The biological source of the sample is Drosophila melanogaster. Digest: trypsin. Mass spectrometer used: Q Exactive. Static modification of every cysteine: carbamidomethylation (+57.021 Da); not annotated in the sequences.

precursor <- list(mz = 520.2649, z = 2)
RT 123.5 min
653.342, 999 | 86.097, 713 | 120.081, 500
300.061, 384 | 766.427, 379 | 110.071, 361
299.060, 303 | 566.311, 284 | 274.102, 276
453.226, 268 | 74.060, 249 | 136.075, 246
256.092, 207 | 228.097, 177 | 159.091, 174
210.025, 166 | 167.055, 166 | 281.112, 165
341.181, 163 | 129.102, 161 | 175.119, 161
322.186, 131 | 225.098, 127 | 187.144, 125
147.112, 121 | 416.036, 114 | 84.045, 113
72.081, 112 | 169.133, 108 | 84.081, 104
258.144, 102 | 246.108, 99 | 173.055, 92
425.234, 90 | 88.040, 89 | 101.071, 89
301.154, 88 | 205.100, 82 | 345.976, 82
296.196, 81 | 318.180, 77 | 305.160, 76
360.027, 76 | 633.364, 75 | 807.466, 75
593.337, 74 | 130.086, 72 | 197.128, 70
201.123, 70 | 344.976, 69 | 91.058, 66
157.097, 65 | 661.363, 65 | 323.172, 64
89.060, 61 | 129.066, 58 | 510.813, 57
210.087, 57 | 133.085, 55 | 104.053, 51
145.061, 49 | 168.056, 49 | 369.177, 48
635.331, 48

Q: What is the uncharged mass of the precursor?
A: First m/z − 1.00728, then × 2: 1038.515 Da.

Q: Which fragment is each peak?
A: 175.119: y1; 322.186: y2; 453.226: y3; 566.311: y4; 653.342: y5; 766.427: y6; 173.055: b2; 274.102: b3; 305.160: y2-NH3; 635.331: y5-H2O; 425.234: y7-H2O 2+; 256.092: b3-H2O; 369.177: b4-H2O; 88.040: a1; 145.061: a2; 246.108: a3; 201.123: int LS; 74.060: immonium T; 86.097: immonium L/I; 104.053: immonium M; 120.081: immonium F

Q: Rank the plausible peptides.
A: {"DGTLSLMFR": "confident"}

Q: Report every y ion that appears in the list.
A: y1, y2, y3, y4, y5 and y6.

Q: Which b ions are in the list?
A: b2 and b3.